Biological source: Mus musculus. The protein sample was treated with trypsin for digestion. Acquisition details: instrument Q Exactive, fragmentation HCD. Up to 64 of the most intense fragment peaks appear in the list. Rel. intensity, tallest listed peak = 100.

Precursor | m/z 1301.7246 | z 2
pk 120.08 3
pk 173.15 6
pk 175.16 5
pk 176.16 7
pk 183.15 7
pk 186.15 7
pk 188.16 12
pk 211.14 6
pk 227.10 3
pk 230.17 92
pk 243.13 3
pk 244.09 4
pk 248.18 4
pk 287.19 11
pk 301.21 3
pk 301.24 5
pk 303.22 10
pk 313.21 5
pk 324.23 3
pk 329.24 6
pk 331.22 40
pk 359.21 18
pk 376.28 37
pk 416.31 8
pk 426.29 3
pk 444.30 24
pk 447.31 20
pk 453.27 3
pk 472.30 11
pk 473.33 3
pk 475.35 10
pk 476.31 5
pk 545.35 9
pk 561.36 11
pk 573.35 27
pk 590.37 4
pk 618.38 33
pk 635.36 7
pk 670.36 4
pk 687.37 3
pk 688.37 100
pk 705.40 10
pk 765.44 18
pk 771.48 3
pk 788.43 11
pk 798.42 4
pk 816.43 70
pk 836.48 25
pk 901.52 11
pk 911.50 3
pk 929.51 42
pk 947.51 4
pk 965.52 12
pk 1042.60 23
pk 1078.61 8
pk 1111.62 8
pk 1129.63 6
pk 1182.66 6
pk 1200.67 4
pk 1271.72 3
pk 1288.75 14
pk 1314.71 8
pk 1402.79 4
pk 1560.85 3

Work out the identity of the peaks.
immonium F at 120.08; int(PL-CO) at 183.15; int(PL) at 211.14; intact tag at 230.17; int(LE) at 243.13; int(DQ) at 244.09; a1+ at 303.22; int(PLL) at 324.23; b1+ at 331.22; y1+ at 376.28; a2+ at 416.31; b2-H2O+ at 426.29; b2+ at 444.30; y2+ at 447.31; int(PLLE) at 453.27; a3+ at 545.35; y3+ at 561.36; b3+ at 573.35; y4+ at 618.38; b4-H2O+ at 670.36; b4+ at 688.37; y5+ at 765.44; a5+ at 788.43; b5-H2O+ at 798.42; b5+ at 816.43; y6+ at 836.48; a6+ at 901.52; b6-H2O+ at 911.50; b6+ at 929.51; y7-H2O+ at 947.51; y7+ at 965.52; b7+ at 1042.60; y8+ at 1078.61; b8-H2O+ at 1111.62; b8+ at 1129.63; b9-H2O+ at 1182.66; b9+ at 1200.67; y10-NH3+ at 1271.72; y10+ at 1288.75; b10+ at 1314.71; y11+ at 1402.79; y13+ at 1560.85

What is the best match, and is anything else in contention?
(tmt)-TLEDQIISANPLLEAFGNAK(tmt) - very high